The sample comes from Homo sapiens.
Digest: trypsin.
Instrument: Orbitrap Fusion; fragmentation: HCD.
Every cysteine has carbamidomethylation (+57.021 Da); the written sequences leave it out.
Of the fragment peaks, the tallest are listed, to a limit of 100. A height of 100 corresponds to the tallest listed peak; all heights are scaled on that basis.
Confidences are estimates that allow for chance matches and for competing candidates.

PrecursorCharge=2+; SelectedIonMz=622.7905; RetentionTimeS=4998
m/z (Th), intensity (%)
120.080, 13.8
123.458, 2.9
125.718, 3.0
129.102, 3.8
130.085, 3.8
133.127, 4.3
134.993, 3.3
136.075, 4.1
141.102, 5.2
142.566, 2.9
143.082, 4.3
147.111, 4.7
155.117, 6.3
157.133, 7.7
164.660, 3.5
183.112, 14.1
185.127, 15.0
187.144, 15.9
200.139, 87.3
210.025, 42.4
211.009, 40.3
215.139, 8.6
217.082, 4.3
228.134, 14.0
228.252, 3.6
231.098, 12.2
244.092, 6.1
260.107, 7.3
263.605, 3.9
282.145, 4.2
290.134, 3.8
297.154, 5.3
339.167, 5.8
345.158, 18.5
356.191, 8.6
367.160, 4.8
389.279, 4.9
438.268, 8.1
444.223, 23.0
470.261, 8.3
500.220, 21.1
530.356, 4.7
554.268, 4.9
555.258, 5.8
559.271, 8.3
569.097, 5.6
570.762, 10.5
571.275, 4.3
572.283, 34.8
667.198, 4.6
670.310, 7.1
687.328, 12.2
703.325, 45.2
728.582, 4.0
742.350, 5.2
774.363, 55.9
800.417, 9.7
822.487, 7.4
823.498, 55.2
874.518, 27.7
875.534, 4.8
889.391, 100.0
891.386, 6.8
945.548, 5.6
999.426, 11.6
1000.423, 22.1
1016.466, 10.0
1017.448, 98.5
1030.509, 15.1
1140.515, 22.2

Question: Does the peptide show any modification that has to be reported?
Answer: Yes, the peptide is modified: a heavy SILAC label on R10.

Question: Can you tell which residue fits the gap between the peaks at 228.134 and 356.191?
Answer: The observed gap, 128.057, agrees with the residue mass of glutamine (Q), 128.059.

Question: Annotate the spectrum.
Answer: y1 +R(+10) (185.127) | y2 +C (345.158) | y3 +V (444.223) | y4 +Q (572.283) | y5 +M (703.325) | y6 +A (774.363) | y7 +D (889.391) | y8 +Q (1017.448) | b2 +NL (228.134) | b3 +Q (356.191) | y4-NH3 (555.258) | y8-H2O (999.426) | y8-NH3 (1000.423) | y8-H2O++ (500.220) | b3-NH3 (339.167) | a2 (200.139) | internal QD (244.092) | internal MQ (260.107)

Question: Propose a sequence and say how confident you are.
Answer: NLQDAMQVCR(+10), very high, 99%

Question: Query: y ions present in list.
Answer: y1, y2, y3, y4, y5, y6, y7 and y8.

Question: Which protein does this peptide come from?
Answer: T-complex protein 1 subunit gamma (CCT3, P49368), residues 390 to 399.